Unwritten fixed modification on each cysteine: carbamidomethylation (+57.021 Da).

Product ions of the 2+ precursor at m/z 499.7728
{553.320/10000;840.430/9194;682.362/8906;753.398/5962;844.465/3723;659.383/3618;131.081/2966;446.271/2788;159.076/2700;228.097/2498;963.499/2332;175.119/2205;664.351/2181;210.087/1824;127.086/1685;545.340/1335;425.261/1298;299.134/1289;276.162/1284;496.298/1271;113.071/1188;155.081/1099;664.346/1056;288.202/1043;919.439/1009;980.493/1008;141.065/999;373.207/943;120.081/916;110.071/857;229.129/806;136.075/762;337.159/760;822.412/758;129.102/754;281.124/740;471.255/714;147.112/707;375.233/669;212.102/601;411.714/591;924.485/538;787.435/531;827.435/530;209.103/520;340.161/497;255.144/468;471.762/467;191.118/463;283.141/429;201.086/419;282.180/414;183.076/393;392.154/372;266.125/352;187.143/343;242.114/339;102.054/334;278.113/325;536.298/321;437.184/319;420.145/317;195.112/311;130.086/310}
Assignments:
* 127.086 = a2
* 155.081 = b2
* 175.119 = y1
* 212.102 = b3
* 276.162 = y2
* 283.141 = internal-PGQ
* 340.161 = b4
* 375.233 = y3
* 437.184 = b5-NH3
* 446.271 = y4
* 471.255 = y9(2+)
* 545.340 = y5
* 659.383 = y6
* 787.435 = y7
* 827.435 = y8-NH3
* 844.465 = y8
* 924.485 = y9-NH3
Proposed peptide: GPGQNVAVTR
P(correct): 99%
PTMs: none
Molecular formula: C41H71N15O14
Explained intensity: 23%
Bonds covered: 9 of 9
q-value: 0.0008

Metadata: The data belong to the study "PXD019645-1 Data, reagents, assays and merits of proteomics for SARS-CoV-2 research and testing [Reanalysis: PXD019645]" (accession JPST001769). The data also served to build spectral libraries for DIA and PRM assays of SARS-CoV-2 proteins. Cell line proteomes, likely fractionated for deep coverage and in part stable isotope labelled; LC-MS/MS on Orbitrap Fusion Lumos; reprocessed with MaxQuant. The digesting enzyme was trypsin. The spectra were recorded on Orbitrap Fusion Lumos.